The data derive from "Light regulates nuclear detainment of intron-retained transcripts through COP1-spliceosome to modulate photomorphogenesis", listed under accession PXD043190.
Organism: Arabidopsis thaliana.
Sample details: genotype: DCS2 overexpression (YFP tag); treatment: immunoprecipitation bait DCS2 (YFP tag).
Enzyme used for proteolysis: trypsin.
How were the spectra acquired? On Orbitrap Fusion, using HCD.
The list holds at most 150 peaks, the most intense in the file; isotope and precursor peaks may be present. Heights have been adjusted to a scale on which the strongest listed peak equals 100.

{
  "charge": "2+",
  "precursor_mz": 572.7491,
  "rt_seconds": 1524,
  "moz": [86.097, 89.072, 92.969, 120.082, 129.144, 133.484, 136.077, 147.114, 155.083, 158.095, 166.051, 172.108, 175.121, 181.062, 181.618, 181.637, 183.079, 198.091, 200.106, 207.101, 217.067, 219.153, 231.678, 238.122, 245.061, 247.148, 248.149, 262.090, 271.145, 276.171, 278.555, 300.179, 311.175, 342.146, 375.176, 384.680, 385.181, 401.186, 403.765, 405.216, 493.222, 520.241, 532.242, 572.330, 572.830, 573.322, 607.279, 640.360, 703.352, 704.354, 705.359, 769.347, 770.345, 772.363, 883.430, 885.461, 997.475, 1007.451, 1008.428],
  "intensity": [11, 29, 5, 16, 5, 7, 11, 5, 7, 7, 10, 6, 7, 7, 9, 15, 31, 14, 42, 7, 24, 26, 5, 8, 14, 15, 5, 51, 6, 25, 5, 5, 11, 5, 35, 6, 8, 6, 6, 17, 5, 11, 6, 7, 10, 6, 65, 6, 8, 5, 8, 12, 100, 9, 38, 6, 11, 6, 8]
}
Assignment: M[Oxidation]NLYSDETR
Probability correct: 0.99
PTMs: oxidation on M1
Share of listed intensity explained: 49%
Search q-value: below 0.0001
Order taken from the database: none
Annotated peaks: immonium L/I 86.097; immonium Y 136.077; y1-NH3+ 158.095; y1+ 175.121; b2-CH4SO+ 198.091; b2-NH3+ 245.061; b2+ 262.090; y2+ 276.171; b3-CH4SO+ 311.175; b3+ 375.176; y3+ 405.216; y4+ 520.241; y5+ 607.279; y6+ 770.345; y7+ 883.430; y8+ 997.475